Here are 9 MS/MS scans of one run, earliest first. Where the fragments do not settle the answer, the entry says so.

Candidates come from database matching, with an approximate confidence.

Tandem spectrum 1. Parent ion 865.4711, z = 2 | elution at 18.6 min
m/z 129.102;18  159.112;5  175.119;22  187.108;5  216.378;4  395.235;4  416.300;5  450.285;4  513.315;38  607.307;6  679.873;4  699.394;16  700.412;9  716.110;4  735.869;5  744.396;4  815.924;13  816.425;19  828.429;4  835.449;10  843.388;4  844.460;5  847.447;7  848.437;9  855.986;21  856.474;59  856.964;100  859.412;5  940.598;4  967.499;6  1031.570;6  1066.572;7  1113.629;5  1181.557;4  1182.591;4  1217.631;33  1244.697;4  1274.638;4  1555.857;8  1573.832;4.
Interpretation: SVANFKVREGEPLGAR [0.90]
Formula: C75H124N24O23; Calculated monoisotopic mass: 1728.9271 Da; Intensity explained: 58%; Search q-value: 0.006
Annotation: 159.112 -> a2; 175.119 -> y1; 187.108 -> b2; 513.315 -> y5; 679.873 -> y12++; 828.429 -> y8; 856.474 -> parent-H2O++; 856.964 -> parent-NH3++; 967.499 -> y9-NH3; 1031.570 -> b9; 1066.572 -> y10-NH3; 1217.631 -> b11

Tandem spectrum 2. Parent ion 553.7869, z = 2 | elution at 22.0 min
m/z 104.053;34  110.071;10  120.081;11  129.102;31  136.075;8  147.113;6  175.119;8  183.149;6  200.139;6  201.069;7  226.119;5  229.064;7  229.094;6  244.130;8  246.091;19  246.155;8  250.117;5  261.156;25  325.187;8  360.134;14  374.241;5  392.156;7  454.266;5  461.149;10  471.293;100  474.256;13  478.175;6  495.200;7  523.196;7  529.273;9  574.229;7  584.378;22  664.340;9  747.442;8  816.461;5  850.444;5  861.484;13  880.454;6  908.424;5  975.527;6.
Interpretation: MNNYIPLNK [0.75] or MNNYIPINK [0.20]
The I/L forms fit the peaks equally well.
Annotation, assuming the first: 104.053 -> imm. M; 129.102 -> y1-H2O; 136.075 -> imm. Y; 147.113 -> y1; 229.064 -> b2-NH3; 229.094 -> internal NN; 244.130 -> y2-NH3; 246.091 -> b2; 261.156 -> y2; 325.187 -> internal PLN; 360.134 -> b3; 374.241 -> y3; 392.156 -> internal NNY; 454.266 -> y4-NH3; 471.293 -> y4; 495.200 -> a4; 523.196 -> b4; 584.378 -> y5; 747.442 -> y6; 861.484 -> y7; 975.527 -> y8

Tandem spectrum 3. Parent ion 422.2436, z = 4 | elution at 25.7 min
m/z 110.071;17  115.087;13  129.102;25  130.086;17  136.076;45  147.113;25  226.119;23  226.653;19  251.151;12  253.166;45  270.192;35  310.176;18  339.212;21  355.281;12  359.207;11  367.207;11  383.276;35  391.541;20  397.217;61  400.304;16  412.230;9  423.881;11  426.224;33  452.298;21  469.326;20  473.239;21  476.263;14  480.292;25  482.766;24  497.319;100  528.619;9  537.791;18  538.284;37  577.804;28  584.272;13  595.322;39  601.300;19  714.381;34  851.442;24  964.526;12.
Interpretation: LRLNPQIHLQYYK [0.99]
Formula: C79H124N22O19; Calculated monoisotopic mass: 1684.9413 Da; Intensity explained: 79%; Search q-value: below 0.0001
Annotation: 110.071 -> imm. H; 129.102 -> y1-H2O; 130.086 -> y1-NH3; 136.076 -> imm. Y; 147.113 -> y1; 226.119 -> internal PQ; 251.151 -> internal IH; 253.166 -> b2-NH3; 270.192 -> b2; 310.176 -> y2; 355.281 -> a3; 383.276 -> b3; 397.217 -> y9+++; 426.224 -> y6++; 469.326 -> a4; 473.239 -> y3; 476.263 -> internal PQIH; 480.292 -> b4-NH3; 482.766 -> y7++; 497.319 -> b4; 538.284 -> y8-NH3++; 584.272 -> y4-NH3; 595.322 -> y9++; 601.300 -> y4; 714.381 -> y5; 851.442 -> y6; 964.526 -> y7

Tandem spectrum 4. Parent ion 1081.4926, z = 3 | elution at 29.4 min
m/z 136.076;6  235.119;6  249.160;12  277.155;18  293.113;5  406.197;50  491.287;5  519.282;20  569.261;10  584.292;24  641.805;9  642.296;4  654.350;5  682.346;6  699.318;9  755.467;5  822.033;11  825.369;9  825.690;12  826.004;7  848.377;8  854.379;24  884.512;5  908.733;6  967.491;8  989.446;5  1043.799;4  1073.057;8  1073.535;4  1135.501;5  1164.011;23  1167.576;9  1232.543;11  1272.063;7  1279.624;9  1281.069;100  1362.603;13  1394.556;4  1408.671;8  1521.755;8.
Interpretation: IYELYPHGSTSFATYDDDGVTEEYRTGR [0.90]
Formula: C143H204N36O51; Calculated monoisotopic mass: 3241.4476 Da; Intensity explained: 72%; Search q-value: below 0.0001
Annotation: 136.076 -> imm. Y; 235.119 -> internal PH; 249.160 -> a2; 277.155 -> b2; 293.113 -> internal YE; 406.197 -> b3; 491.287 -> a4; 519.282 -> b4; 569.261 -> internal YELY; 584.292 -> y10++; 641.805 -> y11++; 654.350 -> a5; 682.346 -> b5; 699.318 -> y12++; 989.446 -> y26+++; 1043.799 -> y27+++; 1135.501 -> y20++; 1164.011 -> y21++; 1167.576 -> y10; 1232.543 -> y22++; 1272.063 -> y23-H2O++; 1281.069 -> y23++; 1362.603 -> y24++
Likely interfering peptide: AIDTLKLEGDEATGAQIVYR [z=2] - 755.467 -> b7; 884.512 -> b8; 1279.624 -> y12; 1408.671 -> y13; 1521.755 -> y14

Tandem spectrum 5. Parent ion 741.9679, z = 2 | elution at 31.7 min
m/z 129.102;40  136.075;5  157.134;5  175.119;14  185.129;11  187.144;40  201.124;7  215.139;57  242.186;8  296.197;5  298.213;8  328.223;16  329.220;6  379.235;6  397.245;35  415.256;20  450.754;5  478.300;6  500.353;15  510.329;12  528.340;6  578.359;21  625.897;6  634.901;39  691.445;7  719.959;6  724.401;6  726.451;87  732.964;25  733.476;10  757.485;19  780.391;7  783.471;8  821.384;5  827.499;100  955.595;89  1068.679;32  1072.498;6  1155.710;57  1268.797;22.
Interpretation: TLLSLKTPEVIIR [0.99]
Formula: C68H123N17O19; Calculated monoisotopic mass: 1481.9181 Da; Intensity explained: 85%; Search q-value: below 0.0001
Annotation: 175.119 -> y1; 187.144 -> a2; 201.124 -> internal LS; 215.139 -> b2; 242.186 -> internal LK; 328.223 -> b3; 329.220 -> internal SLK; 397.245 -> b4-H2O; 415.256 -> b4; 478.300 -> y8++; 500.353 -> y4; 510.329 -> b5-H2O; 528.340 -> b5; 578.359 -> y10++; 625.897 -> y11-H2O++; 634.901 -> y11++; 691.445 -> y12++; 726.451 -> y6; 732.964 -> parent-H2O++; 757.485 -> b7; 827.499 -> y7; 955.595 -> y8; 1068.679 -> y9; 1155.710 -> y10; 1268.797 -> y11

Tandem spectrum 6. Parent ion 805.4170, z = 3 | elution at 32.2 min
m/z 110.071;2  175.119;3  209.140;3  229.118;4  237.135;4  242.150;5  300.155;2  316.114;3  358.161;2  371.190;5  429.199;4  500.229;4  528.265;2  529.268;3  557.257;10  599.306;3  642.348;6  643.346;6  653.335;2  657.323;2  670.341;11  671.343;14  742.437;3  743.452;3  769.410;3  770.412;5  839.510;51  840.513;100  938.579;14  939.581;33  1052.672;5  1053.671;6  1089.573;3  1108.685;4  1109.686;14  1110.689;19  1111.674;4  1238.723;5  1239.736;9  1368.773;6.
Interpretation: HVWLTESNPVHIEHWGVFVK [0.60]
Annotation: 110.071 -> imm. H; 209.140 -> a2; 237.135 -> b2; 1089.573 -> y18++

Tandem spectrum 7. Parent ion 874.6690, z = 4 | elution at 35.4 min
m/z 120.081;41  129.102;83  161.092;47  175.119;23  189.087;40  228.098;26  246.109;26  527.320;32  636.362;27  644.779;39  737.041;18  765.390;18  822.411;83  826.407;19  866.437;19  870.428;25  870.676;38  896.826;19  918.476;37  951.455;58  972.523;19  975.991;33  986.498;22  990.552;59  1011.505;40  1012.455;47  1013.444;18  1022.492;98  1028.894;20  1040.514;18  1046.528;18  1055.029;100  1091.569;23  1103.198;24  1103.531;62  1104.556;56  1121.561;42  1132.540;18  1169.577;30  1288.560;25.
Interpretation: TSGMTDKYQFEVSADGKNWTKVAEGEFSNLR [0.99]
Formula: C152H231N41O52S; Calculated monoisotopic mass: 3494.6412 Da; Intensity explained: 63%; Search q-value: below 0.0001
Annotation: 120.081 -> imm. F; 161.092 -> a2; 175.119 -> y1; 189.087 -> b2; 228.098 -> b3-H2O; 246.109 -> b3; 644.779 -> b11++; 765.390 -> y6; 822.411 -> y7; 918.476 -> y16++; 951.455 -> y8; 975.991 -> y17++; 1011.505 -> y18++; 1022.492 -> y9; 1040.514 -> y27+++; 1055.029 -> y19++; 1103.198 -> y29+++; 1103.531 -> y29+++ isotope; 1104.556 -> y20++; 1121.561 -> y10; 1288.560 -> b11

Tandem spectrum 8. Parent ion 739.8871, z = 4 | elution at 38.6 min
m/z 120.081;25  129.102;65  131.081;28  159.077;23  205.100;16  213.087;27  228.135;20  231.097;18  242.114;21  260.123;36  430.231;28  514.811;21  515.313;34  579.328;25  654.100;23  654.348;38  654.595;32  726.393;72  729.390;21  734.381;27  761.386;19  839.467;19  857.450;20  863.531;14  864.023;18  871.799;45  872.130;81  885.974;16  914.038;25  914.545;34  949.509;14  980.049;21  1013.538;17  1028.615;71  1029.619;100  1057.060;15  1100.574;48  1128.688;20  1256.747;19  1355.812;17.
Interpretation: ETLPAVMKQAMEAVKQQNKANALWEK [0.60]
Annotation: 129.102 -> y1-H2O; 213.087 -> b2-H2O; 231.097 -> b2; 654.100 -> y23++++; 654.348 -> y23++++ isotope; 654.595 -> y23++++ 2nd isotope; 729.390 -> y12++; 871.799 -> y23+++; 872.130 -> y23+++ isotope

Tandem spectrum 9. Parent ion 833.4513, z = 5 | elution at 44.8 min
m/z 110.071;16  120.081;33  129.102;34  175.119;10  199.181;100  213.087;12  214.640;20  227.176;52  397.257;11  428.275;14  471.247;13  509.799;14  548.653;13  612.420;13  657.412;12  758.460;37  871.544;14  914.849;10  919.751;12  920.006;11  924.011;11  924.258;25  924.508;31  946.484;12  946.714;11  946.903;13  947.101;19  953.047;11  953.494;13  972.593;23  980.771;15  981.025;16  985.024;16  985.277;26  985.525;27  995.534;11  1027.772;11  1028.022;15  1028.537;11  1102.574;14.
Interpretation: LLEDPLAESLLRGDVKPGDKIEAVETDGTETLTFLHIK [0.60]
Annotation: 110.071 -> imm. H; 120.081 -> imm. F; 129.102 -> y1-H2O; 199.181 -> a2; 213.087 -> internal DP; 227.176 -> b2; 397.257 -> y3; 471.247 -> b4; 657.412 -> y5; 758.460 -> y6; 871.544 -> y7; 972.593 -> y8

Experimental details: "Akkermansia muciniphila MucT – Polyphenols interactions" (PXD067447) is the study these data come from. Organism(s): Akkermansia muciniphila ATCC BAA-835. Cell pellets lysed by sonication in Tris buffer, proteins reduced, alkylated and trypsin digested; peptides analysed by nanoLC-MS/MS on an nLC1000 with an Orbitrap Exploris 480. Sample conditions: strain: MucT (ATCC BAA-835); material: cells; medium: basal medium; treatment: vehicle control; time: 21 h. The proteins underwent trypsin digestion. These are HCD spectra acquired on Orbitrap Exploris 480.